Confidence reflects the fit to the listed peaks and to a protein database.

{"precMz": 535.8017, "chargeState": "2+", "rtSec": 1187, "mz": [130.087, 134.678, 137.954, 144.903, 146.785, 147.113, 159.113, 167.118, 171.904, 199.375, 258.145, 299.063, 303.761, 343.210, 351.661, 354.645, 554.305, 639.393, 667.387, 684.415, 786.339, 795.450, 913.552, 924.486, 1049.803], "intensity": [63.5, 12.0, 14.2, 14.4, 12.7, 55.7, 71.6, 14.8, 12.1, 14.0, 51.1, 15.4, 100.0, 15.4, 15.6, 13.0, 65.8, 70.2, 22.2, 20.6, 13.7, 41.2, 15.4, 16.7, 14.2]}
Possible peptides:
1. SVRPNLQEK, probability 99%
Molecular formula: C45H79N15O15 | Precursor neutral mass: 1069.589 Da
Identified fragments:
| m/z | ion |
|---|---|
| 130.087 | y1-NH3 |
| 147.113 | y1 |
| 159.113 | a2 |
| 258.145 | y2-H2O |
| 343.210 | b3 |
| 554.305 | b5 |
| 639.393 | a6 |
| 667.387 | b6 |
| 795.450 | b7 |
| 924.486 | b8 |

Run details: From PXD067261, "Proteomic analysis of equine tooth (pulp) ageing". The sample is from Equus caballus. Label-free proteomics of horse cheek tooth dental pulp to characterise protein changes with ageing and dental disease. Teeth came from mature adult, old healthy and diseased (apical infection) horses, with old healthy teeth as age-matched controls for disease. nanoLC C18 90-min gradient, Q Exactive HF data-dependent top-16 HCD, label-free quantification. Sample details: material: dental pulp of cheek tooth; extract: guanidine hydrochloride extract. Digestion: trypsin. Measurements were performed with Q Exactive HF as the instrument.